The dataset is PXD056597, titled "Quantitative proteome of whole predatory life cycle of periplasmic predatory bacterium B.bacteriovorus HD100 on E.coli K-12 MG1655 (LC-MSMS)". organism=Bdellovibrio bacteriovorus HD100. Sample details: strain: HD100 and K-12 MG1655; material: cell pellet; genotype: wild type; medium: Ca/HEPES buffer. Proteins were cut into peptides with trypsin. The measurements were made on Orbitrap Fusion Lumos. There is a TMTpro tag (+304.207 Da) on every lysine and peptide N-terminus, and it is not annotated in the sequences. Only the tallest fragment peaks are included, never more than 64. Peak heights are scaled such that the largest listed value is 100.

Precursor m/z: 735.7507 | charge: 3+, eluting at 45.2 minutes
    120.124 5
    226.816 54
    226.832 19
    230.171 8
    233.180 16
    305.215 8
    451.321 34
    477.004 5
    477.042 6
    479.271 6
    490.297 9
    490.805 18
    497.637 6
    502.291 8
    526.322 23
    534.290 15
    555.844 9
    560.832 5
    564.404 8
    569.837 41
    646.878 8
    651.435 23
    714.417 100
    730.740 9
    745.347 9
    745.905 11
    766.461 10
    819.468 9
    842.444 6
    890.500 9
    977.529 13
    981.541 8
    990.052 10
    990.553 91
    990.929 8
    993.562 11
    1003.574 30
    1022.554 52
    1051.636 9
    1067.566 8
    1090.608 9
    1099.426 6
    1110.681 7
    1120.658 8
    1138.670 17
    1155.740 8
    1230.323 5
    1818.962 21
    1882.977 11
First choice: KNEASPGM(ox)DSLK
Confidence in the match: 99%
Also possible: none close
Molecular formula: C76[13C]21H164N18[15N]6O30S
Precursor mass error: +0.5 ppm
Cleavages seen: 8 of 11
Protein's organism: Bdellovibrio bacteriovorus
Residues the ladder does not order: K1-E3, P6-G7
Ion assignments: {"y1": 451.321, "y2": 564.404, "y3": 651.435, "y4": 766.461, "y7": 1067.566, "y7++": 534.290, "b3++": 490.805, "b4": 1051.636, "b4++": 526.322, "b5": 1138.670, "b5++": 569.837, "b7++": 646.878, "y7-CH4SO": 1003.574, "y7-CH4SO++": 502.291, "y8-CH4SO": 1090.608, "b5-H2O": 1120.658, "b5-H2O++": 560.832, "a5": 1110.681, "parent-CH4SO+++": 714.417, "cleaved tag": 305.215}